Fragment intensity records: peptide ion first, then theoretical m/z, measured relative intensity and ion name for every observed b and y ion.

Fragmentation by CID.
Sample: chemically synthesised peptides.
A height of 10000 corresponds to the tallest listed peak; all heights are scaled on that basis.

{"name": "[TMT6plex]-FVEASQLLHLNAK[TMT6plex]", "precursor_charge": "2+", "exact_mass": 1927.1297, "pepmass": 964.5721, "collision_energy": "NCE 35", "peaks": {"376.276": [2500, "y1"],"377.239": [2700, "b1"],"447.313": [2100, "y2"],"476.307": [2200, "b2"],"561.356": [5698, "y3"],"605.350": [5200, "b3"],"626.882": [100, "y9^2"],"627.856": [700, "b9^2"],"662.401": [500, "y10^2"],"674.440": [6201, "y4"],"676.387": [3401, "b4"],"684.398": [400, "b10^2"],"726.922": [300, "y11^2"],"741.419": [500, "b11^2"],"763.419": [2500, "b5"],"776.456": [1400, "y12^2"],"811.499": [10000, "y5"],"891.477": [5400, "b6"],"924.583": [6099, "y6"],"1004.561": [7798, "b7"],"1037.667": [3000, "y7"],"1117.646": [8599, "b8"],"1165.725": [1000, "y8"],"1252.757": [2700, "y9"],"1254.704": [3999, "b9"],"1323.795": [3000, "y10"],"1367.788": [2400, "b10"],"1452.837": [1700, "y11"],"1481.831": [1300, "b11"],"1551.906": [1300, "y12"],"1552.869": [2000, "b12"]}}

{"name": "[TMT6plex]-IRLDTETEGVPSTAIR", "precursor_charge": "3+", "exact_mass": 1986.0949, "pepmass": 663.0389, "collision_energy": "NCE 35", "peaks": {"230.648": [600, "y4^2"],"250.181": [400, "b2^2"],"288.203": [200, "y2"],"306.723": [200, "b3^2"],"322.690": [1100, "y6^2"],"343.254": [600, "b1"],"359.240": [500, "y3"],"364.237": [5898, "b4^2"],"400.735": [200, "y8^2"],"414.761": [300, "b5^2"],"460.288": [300, "y4"],"465.256": [500, "y9^2"],"479.282": [2100, "b6^2"],"499.355": [200, "b2"],"515.780": [400, "y10^2"],"529.806": [1000, "b7^2"],"547.320": [800, "y5"],"580.301": [600, "y11^2"],"594.327": [3101, "b8^2"],"612.439": [200, "b3"],"622.838": [8398, "b9^2"],"630.825": [300, "y12^2"],"644.373": [10000, "y6"],"672.372": [3401, "b10^2"],"720.898": [300, "b11^2"],"727.466": [600, "b4"],"743.441": [500, "y7"],"744.881": [200, "y14^2"],"764.414": [200, "b12^2"],"800.462": [3301, "y8"],"814.938": [500, "b13^2"],"822.931": [200, "y15^2"],"828.514": [400, "b5"],"850.457": [2300, "b14^2"],"906.999": [1200, "b15^2"],"929.505": [700, "y9"],"957.557": [300, "b6"],"1030.553": [800, "y10"],"1058.604": [200, "b7"],"1159.595": [200, "y11"],"1187.647": [100, "b8"],"1244.668": [900, "b9"],"1260.643": [1400, "y12"],"1343.737": [800, "b10"]}}

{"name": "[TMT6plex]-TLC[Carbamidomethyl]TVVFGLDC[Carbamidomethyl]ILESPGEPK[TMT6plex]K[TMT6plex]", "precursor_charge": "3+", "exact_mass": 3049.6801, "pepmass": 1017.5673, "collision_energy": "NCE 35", "peaks": {"331.218": [400, "b1"],"376.276": [1100, "y1"],"415.797": [3701, "y3^2"],"444.302": [600, "b2"],"480.318": [200, "y4^2"],"508.829": [100, "y5^2"],"557.355": [6001, "y6^2"],"600.871": [5898, "y7^2"],"604.333": [600, "b3"],"665.393": [1600, "y8^2"],"705.380": [800, "b4"],"721.935": [1700, "y9^2"],"733.534": [300, "y2"],"778.477": [500, "y10^2"],"804.449": [4199, "b5"],"830.586": [7100, "y3"],"858.492": [3301, "y11^2"],"903.517": [7300, "b6"],"916.005": [1400, "y12^2"],"959.629": [800, "y4"],"972.547": [600, "y13^2"],"1001.058": [1500, "y14^2"],"1050.586": [3401, "b7"],"1074.592": [1801, "y15^2"],"1107.607": [1700, "b8"],"1113.703": [10000, "y6"],"1124.127": [1700, "y16^2"],"1173.661": [400, "y17^2"],"1200.735": [4900, "y7"],"1220.691": [1300, "b9"],"1224.185": [1300, "y18^2"],"1304.200": [700, "y19^2"],"1329.778": [2300, "y8"],"1335.718": [2800, "b10"],"1338.213": [2100, "b20^2"],"1360.742": [600, "y20^2"],"1442.862": [1500, "y9"],"1495.749": [600, "b11"],"1555.946": [200, "y10"],"1608.833": [1000, "b12"],"1715.977": [300, "y11"],"1721.917": [500, "b13"],"1850.959": [1500, "b14"],"1937.991": [800, "b15"]}}

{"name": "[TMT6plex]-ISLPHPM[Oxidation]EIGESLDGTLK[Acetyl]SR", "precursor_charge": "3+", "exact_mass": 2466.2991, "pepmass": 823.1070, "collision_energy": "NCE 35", "peaks": {"262.151": [200, "y2"],"273.174": [100, "y4^2"],"343.254": [800, "b1"],"389.245": [600, "b5^2"],"430.286": [700, "b2"],"432.257": [500, "y3"],"437.771": [400, "b6^2"],"466.264": [100, "y8^2"],"511.289": [1000, "b7^2"],"543.370": [3201, "b3"],"545.341": [800, "y4"],"575.810": [2100, "b8^2"],"602.812": [200, "y11^2"],"632.352": [2300, "b9^2"],"640.423": [800, "b4"],"646.388": [700, "y5"],"659.354": [200, "y12^2"],"660.863": [1000, "b10^2"],"703.410": [6699, "y6"],"723.875": [200, "y13^2"],"725.384": [2300, "b11^2"],"768.900": [700, "b12^2"],"777.482": [10000, "b5"],"797.393": [500, "y14^2"],"818.437": [200, "y7"],"845.919": [5298, "y15^2"],"874.535": [400, "b6"],"882.956": [3899, "b14^2"],"911.466": [300, "b15^2"],"914.449": [100, "y16^2"],"931.521": [1600, "y8"],"961.990": [700, "b16^2"],"962.975": [600, "y17^2"],"1018.553": [2400, "y9"],"1019.517": [1200, "y18^2"],"1021.570": [100, "b7"],"1063.033": [400, "y19^2"],"1103.585": [500, "b18^2"],"1147.101": [500, "b19^2"],"1147.595": [1100, "y10"],"1150.613": [200, "b8"],"1204.617": [3000, "y11"],"1317.701": [1200, "y12"],"1320.718": [100, "b10"],"1446.743": [500, "y13"],"1690.832": [100, "y15"]}}

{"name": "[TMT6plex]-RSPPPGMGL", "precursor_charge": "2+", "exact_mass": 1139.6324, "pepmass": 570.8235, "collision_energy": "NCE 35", "peaks": {"189.123": [500, "y2"],"320.164": [500, "y3"],"377.185": [100, "y4"],"382.734": [1100, "b5^2"],"386.271": [2000, "b1"],"411.245": [3201, "b6^2"],"473.303": [3301, "b2"],"474.238": [3601, "y5"],"476.765": [6299, "b7^2"],"505.276": [5200, "b8^2"],"667.409": [600, "b4"],"668.344": [10000, "y7"],"755.376": [700, "y8"],"821.483": [1899, "b6"],"952.524": [1000, "b7"],"1009.545": [400, "b8"]}}

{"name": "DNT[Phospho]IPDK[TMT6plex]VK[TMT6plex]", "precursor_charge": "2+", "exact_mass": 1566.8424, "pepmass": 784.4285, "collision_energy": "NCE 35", "peaks": {"230.077": [100, "b2"],"376.276": [600, "y1"],"474.318": [100, "y4^2"],"475.344": [200, "y2"],"522.845": [9702, "y5^2"],"524.175": [300, "b4"],"579.387": [4800, "y6^2"],"596.794": [500, "b8^2"],"621.228": [2200, "b5"],"669.894": [500, "y7^2"],"726.915": [5698, "y8^2"],"736.255": [10000, "b6"],"832.602": [700, "y3"],"1044.682": [1600, "y5"],"1192.581": [200, "b8"]}}

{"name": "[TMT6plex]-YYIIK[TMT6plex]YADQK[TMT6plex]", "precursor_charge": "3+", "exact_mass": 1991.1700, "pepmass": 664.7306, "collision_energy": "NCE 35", "peaks": {"376.276": [700, "y1"],"393.234": [1000, "b1"],"504.334": [6602, "y2"],"556.297": [1500, "b2"],"570.365": [1899, "b5^2"],"605.863": [1500, "y6^2"],"619.361": [1100, "y3"],"651.897": [1700, "b6^2"],"669.381": [900, "b3"],"687.415": [1500, "b7^2"],"690.398": [1100, "y4"],"718.948": [900, "y8^2"],"744.929": [10000, "b8^2"],"782.465": [800, "b4"],"800.479": [2100, "y9^2"],"808.958": [500, "b9^2"],"853.462": [1300, "y5"],"1210.720": [100, "y6"],"1488.850": [300, "b8"]}}

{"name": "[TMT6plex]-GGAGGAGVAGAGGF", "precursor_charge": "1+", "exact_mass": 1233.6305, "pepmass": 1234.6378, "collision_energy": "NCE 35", "peaks": {"344.213": [200, "b2"],"408.188": [100, "y5"],"415.250": [1300, "b3"],"472.272": [1600, "b4"],"479.225": [500, "y6"],"529.293": [2600, "b5"],"578.293": [100, "y7"],"600.330": [5298, "b6"],"635.315": [200, "y8"],"657.352": [8701, "b7"],"756.420": [10000, "b8"],"820.395": [300, "y11"],"827.457": [7402, "b9"],"884.479": [5000, "b10"],"891.432": [200, "y12"],"948.453": [100, "y13"],"955.516": [5000, "b11"],"1012.537": [2900, "b12"],"1069.559": [1700, "b13"]}}

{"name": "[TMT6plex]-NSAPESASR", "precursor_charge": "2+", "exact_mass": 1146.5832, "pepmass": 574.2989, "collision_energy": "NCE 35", "peaks": {"175.119": [1600, "y1"],"210.614": [200, "y4^2"],"262.151": [400, "y2"],"275.135": [200, "y5^2"],"323.661": [200, "y6^2"],"333.188": [300, "y3"],"344.213": [2200, "b1"],"359.180": [100, "y7^2"],"402.696": [700, "y8^2"],"420.220": [9800, "y4"],"431.245": [2800, "b2"],"502.282": [8701, "b3"],"549.263": [900, "y5"],"599.335": [400, "b4"],"646.315": [4399, "y6"],"717.353": [2400, "y7"],"728.378": [10000, "b5"],"804.385": [4299, "y8"],"815.410": [2000, "b6"],"886.447": [2400, "b7"],"973.479": [4500, "b8"]}}

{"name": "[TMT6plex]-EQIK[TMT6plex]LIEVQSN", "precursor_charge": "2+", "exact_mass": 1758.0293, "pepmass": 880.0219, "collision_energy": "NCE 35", "peaks": {"359.213": [1200, "b1"],"447.220": [1400, "y4"],"487.271": [700, "b2"],"535.852": [2100, "b5^2"],"576.262": [700, "y5"],"592.394": [3301, "b6^2"],"600.355": [500, "b3"],"636.890": [200, "y9^2"],"656.916": [9102, "b7^2"],"689.346": [100, "y6"],"706.450": [5601, "b8^2"],"770.479": [10000, "b9^2"],"802.430": [1500, "y7"],"813.995": [4900, "b10^2"],"957.613": [900, "b4"],"1070.697": [800, "b5"],"1159.688": [500, "y8"],"1183.781": [1700, "b6"],"1312.824": [1801, "b7"],"1400.831": [900, "y10"],"1411.892": [600, "b8"]}}

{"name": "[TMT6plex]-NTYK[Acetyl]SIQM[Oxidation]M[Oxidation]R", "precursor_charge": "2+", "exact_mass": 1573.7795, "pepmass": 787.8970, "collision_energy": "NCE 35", "peaks": {"322.154": [500, "y2"],"344.213": [5698, "b1"],"433.234": [600, "b5^2"],"445.261": [5498, "b2"],"469.190": [2500, "y3"],"489.777": [200, "b6^2"],"553.806": [200, "b7^2"],"565.770": [500, "y8^2"],"597.248": [2700, "y4"],"608.324": [7700, "b3"],"616.294": [300, "y9^2"],"627.323": [2300, "b8^2"],"700.841": [500, "b9^2"],"710.332": [3000, "y5"],"778.430": [4800, "b4"],"797.364": [4099, "y6"],"865.462": [6001, "b5"],"967.470": [4299, "y7"],"978.546": [10000, "b6"],"1106.604": [9702, "b7"],"1130.533": [3701, "y8"],"1231.581": [3601, "y9"],"1253.640": [2300, "b8"],"1400.675": [1500, "b9"]}}